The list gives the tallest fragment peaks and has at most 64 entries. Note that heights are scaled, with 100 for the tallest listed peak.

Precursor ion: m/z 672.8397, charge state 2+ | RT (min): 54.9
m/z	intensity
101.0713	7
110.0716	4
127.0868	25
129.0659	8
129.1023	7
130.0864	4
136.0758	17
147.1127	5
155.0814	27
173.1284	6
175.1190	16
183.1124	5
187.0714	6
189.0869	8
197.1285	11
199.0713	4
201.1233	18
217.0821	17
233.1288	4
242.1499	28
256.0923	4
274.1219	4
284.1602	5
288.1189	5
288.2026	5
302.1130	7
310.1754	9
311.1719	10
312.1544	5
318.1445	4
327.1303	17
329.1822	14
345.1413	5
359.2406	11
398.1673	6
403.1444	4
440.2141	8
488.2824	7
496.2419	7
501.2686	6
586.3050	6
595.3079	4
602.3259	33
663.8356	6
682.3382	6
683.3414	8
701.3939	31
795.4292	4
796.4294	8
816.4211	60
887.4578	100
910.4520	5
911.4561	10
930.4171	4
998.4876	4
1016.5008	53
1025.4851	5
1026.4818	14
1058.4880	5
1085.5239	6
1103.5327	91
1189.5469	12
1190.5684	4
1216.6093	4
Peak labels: a2 = 101.0713 | b2 = 129.0659 | int LS-CO = 173.1284 | y1 = 175.1190 | int LS-H2O = 183.1124 | int AD = 187.0714 | int SE-CO = 189.0869 | int SE-H2O = 199.0713 | int LS = 201.1233 | int SE = 217.0821 | b3 = 242.1499 | int SEA = 288.1189 | y2 = 288.2026 | b4-H2O = 311.1719 | b4 = 329.1822 | y3 = 359.2406 | int SEAD = 403.1444 | b5-H2O = 440.2141 | y4 = 488.2824 | y5 = 602.3259 | precursor-H2O 2+ = 663.8356 | y6 = 701.3939 | y7 = 816.4211 | y8 = 887.4578 | y9-H2O = 998.4876 | y9 = 1016.5008 | y10-H2O = 1085.5239 | y10 = 1103.5327 | y11 = 1216.6093
First choice: GALSEADVNEALR (prob. 99%)
Formula: C55H93N17O22; Calculated monoisotopic mass: 1343.6681 Da; Precursor mass error: -2.4 ppm; Bonds covered: 11 of 12; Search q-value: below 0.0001; Stretches of unproven order: G1-A2
Another precursor seems to contribute: GPYDDLSVGEYK [z=2] - y1 = 147.1127 | b2 = 155.0814 | y2 = 310.1754 | b3 = 318.1445 | y4 = 496.2419 | y5 = 595.3079 | y6 = 682.3382 | y7 = 795.4292 | y8 = 910.4520 | y9 = 1025.4851

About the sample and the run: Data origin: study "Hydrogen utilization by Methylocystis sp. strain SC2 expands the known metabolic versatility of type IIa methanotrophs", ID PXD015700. Organism(s): Methylocystis hydrogenophila. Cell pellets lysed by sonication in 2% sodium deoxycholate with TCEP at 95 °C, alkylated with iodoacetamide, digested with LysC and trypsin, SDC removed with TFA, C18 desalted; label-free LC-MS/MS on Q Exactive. Conditions of this sample: strain: SC2; material: cells. The protease here was trypsin. The mass spectrometer was Q Exactive.